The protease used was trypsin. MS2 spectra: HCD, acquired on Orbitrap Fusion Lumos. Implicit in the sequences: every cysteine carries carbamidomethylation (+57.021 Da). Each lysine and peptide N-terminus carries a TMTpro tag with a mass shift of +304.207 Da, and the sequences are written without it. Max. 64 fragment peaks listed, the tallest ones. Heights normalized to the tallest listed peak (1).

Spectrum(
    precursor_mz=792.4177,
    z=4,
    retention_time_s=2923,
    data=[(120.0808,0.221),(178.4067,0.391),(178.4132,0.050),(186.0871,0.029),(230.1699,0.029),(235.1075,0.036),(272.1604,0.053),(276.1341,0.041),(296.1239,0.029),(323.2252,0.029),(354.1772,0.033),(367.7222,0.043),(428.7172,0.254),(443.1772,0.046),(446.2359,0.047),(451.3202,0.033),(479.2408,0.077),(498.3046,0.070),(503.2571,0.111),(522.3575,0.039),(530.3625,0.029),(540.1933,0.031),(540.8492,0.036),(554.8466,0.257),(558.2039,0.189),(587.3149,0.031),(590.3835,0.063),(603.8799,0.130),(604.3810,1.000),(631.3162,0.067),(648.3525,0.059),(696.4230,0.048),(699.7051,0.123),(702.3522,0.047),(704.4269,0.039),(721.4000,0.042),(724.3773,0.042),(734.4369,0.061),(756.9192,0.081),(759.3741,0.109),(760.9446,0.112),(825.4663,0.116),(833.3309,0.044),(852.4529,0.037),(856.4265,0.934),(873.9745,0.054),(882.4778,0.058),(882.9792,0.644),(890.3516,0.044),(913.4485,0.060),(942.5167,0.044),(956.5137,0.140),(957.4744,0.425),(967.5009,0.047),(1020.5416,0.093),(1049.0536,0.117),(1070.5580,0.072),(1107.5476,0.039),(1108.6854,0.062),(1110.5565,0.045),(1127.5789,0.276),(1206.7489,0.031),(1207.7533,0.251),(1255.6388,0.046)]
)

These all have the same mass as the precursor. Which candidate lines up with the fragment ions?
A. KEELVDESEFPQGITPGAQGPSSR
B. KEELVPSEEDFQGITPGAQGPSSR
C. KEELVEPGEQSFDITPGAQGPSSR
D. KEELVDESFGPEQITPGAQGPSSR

B (KEELVPSEEDFQGITPGAQGPSSR). Compare the matched b and y ions: 20 for A, 24 for B, 16 for C and 16 for D.

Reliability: confident, 99%
Identified fragments:
mz,ion
120.0808,immonium F
186.0871,int QG
272.1604,int GIT
276.1341,int FQ
354.1772,int PGAQ
428.7172,y9^2
443.1772,int PSEE
446.2359,y4
479.2408,y10^2
498.3046,b3^2
503.2571,y5
554.8466,b4^2
558.2039,int PSEED
604.3810,b5^2
631.3162,y6
696.4230,b7^2
702.3522,y7
759.3741,y8
760.9446,b8^2
825.4663,b9^2
856.4265,y9
873.9745,b10-H2O^2
882.9792,b10^2
956.5137,b11^2
957.4744,y10
1020.5416,b12^2
1049.0536,b13^2
1070.5580,y11
1108.6854,b4
1110.5565,y12-NH3
1127.5789,y12
1207.7533,b5
1255.6388,y13